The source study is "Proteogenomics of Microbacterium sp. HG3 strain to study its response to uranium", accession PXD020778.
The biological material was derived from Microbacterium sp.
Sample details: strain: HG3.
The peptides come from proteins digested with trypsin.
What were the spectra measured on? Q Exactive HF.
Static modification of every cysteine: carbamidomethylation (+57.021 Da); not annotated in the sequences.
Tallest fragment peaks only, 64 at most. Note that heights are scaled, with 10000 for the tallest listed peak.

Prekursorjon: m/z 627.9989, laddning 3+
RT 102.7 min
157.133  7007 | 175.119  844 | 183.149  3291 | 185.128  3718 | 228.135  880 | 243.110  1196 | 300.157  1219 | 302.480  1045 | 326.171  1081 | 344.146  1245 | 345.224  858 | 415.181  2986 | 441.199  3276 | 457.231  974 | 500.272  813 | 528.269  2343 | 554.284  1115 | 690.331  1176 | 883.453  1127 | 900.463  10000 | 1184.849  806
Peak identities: 900.46 -> y8; 157.13 -> a2; 185.13 -> b2; 441.20 -> int PIDD; 415.18 -> b4; 528.27 -> b5; 344.15 -> int LDD; 300.16 -> b3; 243.11 -> int NQ; 690.33 -> y6; 883.45 -> b8; 554.28 -> int PIDDI; 326.17 -> int PID; 457.23 -> int LDDI; 228.14 -> int LN; 500.27 -> y9++
Likeliest peptide: ALDDILNQVPIDDIAEK
Confidence: very likely, 90%
Modified residues: none
Share of listed intensity explained: 85%
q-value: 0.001
Precursor neutral mass: 1880.975 Da
Peptide ends: one end was not made by the enzyme